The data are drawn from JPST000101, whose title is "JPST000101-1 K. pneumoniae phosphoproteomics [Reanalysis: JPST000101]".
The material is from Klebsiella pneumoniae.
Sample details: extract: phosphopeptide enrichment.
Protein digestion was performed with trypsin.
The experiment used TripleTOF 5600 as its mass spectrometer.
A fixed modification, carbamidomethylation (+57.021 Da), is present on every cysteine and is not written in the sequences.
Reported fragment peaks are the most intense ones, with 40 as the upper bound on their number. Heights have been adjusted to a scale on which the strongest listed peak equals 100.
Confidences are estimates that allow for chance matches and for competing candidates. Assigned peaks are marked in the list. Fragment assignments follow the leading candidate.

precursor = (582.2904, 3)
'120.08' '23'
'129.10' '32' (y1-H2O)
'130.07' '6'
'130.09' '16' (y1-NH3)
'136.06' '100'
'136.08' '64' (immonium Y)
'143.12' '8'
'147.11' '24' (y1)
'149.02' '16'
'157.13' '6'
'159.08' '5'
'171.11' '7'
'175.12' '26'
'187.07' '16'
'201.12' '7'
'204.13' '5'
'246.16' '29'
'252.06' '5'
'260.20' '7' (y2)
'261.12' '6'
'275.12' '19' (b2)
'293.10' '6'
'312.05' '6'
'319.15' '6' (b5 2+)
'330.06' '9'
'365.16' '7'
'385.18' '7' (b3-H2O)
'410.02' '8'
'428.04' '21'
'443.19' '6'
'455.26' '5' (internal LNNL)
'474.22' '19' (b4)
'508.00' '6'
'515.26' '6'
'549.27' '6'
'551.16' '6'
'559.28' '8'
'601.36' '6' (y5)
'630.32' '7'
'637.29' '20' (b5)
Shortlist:
  HHQAYVT[Phospho]NLNNLIK [85%]
Molecular formula: C74H118N23O24P | Share of listed intensity explained: 38% | Backbone bonds with an ion: 6 of 13 | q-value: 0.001 | Neutral mass: 1743.849 Da